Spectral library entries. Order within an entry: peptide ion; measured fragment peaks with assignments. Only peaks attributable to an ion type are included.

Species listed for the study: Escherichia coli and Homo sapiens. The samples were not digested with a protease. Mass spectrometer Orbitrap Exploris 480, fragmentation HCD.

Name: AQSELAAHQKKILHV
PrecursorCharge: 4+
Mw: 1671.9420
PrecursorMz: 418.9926
mz_values: [110.07,118.09,183.08,200.10,255.15,330.16,368.23,501.82,537.33,572.85,629.39,684.91,693.91,737.50,865.56]
intensity_values: [100,8,26,26,29,6,11,24,32,55,51,6,7,9,9]
assignment: ["immonium H","y1","b2-NH3","b2","y2","int. SEL","y3","y8(2+)","y9(2+)","y10(2+)","y11(2+)","y12-H2O(2+)","y12(2+)","y6","y7"]
Est. probability: 99%

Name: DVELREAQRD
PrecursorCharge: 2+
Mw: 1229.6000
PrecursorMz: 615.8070
mz_values: [112.09,187.11,215.10,273.12,290.15,344.14,444.24,489.24,549.29,558.29,606.80,607.30,613.33,618.28,742.38,757.35,870.44,941.47,999.49]
intensity_values: [3,29,12,6,2,8,33,9,13,100,6,22,4,10,4,11,12,7,17]
assignment: ["immonium R-NH3","a2","b2","y2-NH3","y2","b3","y7(2+)","y4","b9(2+)","y9(2+)","precursor-H2O(2+)","precursor-NH3(2+)","b5","y5","b6","y6-NH3","y7-NH3","b8","y8-NH3"]
Est. probability: 99%

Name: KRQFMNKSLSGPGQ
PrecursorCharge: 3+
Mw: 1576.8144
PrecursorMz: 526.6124
mz_values: [120.08,130.05,147.08,187.07,204.10,284.12,301.15,358.17,467.26,520.61,567.32,610.84,630.34,639.34,687.87,691.37,707.38,716.38,773.42,788.40,805.42]
intensity_values: [86,75,100,30,26,19,34,12,11,16,16,15,32,95,12,16,32,55,11,12,25]
assignment: ["immonium F","y1-NH3","y1","y2-NH3","y2","y3-NH3","y3","y4","b7(2+)","precursor-H2O(3+)","b9(2+)","b10(2+)","b11-H2O(2+)","b11(2+)","b12(2+)","b5","b13-H2O(2+)","b13(2+)","y8","b6-NH3","b6"]
Est. probability: 98%

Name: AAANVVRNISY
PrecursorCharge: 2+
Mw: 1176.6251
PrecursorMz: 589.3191
mz_values: [115.09,136.08,143.08,182.08,186.12,214.12,257.13,269.11,328.16,399.23,410.20,427.23,652.34,733.40,751.41,768.44,779.42,796.44,850.48,881.53,909.53,964.52,996.56,1018.54,1035.56]
intensity_values: [44,94,58,66,19,24,9,41,14,9,8,13,31,9,100,8,12,48,42,32,30,56,19,8,41]
assignment: ["a2","immonium Y","b2","y1","a3","b3","int. AAN","y2","b4","a5","b5-NH3","b5","y5","y6-H2O","y6","a8","b8-NH3","b8","y7","a9","b9","y8","b10","y9-NH3","y9"]
Est. probability: 99%

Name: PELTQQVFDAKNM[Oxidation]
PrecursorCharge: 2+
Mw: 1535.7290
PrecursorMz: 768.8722
mz_values: [120.08,166.05,199.11,200.14,215.14,227.10,230.11,257.12,262.09,263.07,280.10,315.17,340.19,344.19,356.19,358.17,362.17,408.19,423.22,433.21,441.23,457.24,471.26,479.23,551.28,569.29,594.25,677.33,679.34,680.32,686.35,697.35,724.29,736.87,741.32,759.87,760.36,776.39,778.41,779.40,796.42,823.37,840.39,904.46,943.49,950.45,951.43,968.45,1032.51,1058.52,1079.48,1096.51,1112.53,1129.55,1133.56,1180.54,1197.56,1246.65,1293.60,1310.64]
intensity_values: [4,10,41,12,6,100,8,4,3,11,34,3,38,4,3,8,4,23,14,4,16,7,4,31,7,15,21,7,6,6,4,23,7,4,41,5,9,4,6,3,16,4,23,4,5,4,14,14,8,12,12,12,3,7,8,6,19,6,4,11]
assignment: ["immonium F","y1","a2","int. AK","int. LT","b2","int. TQ","int. QQ","y2-H2O","y2-NH3","y2","int. DAK","b3","y3-CH4SO","int. QQV","int. TQQ","int. VFD","y3","b4-H2O","int. VFDA","b4","int. TQQV","int. LTQQ","y4","b5-H2O","b5","y5","y6-CH4SO","b6-H2O","b6-NH3","b12(2+)","b6","y6-NH3","precursor-CH4SO(2+)","y6","precursor-H2O(2+)","precursor-NH3(2+)","y7-CH4SO","b7-H2O","b7-NH3","b7","y7-NH3","y7","y8-CH4SO","b8","y8-H2O","y8-NH3","y8","y9-CH4SO","b9","y9-NH3","y9","b10-NH3","b10","y10-CH4SO","y10-NH3","y10","y11-CH4SO","y11-NH3","y11"]
Est. probability: 99%